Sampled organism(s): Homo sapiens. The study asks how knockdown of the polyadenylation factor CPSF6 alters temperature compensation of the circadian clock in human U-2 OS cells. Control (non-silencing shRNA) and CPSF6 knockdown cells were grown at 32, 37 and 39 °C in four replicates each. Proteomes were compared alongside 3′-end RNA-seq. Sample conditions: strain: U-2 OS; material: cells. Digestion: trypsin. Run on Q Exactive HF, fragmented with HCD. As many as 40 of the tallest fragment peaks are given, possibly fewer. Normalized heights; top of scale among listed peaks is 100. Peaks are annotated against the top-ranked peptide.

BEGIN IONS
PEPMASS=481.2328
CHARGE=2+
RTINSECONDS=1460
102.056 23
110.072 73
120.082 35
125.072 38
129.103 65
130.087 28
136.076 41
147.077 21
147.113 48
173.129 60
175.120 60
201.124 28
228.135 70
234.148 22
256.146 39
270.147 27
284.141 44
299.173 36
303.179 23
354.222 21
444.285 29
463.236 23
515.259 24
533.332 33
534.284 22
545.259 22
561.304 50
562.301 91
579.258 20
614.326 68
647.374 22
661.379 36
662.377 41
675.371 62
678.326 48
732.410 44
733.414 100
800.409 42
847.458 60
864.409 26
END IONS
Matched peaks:
  175.120 y1 +R
  303.179 y2 +Q
  579.258 y4 +M[+15.9949]E
  678.326 y5 +V
  864.409 y6 +W
  284.141 b2 +PW
  515.259 y4-64
  614.326 y5-64
  800.409 y6-64
  256.146 a2
  102.056 Imm-E
Peptide call: PWVM[+15.9949]EQR - 99%
Monoisotopic mass: 960.4487 Da; Precursor mass error: +2.4 ppm; Matched intensity: 25%; Cleavages seen: 5 of 6; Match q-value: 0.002; Species: Homo sapiens; Precursor neutral mass: 960.451 Da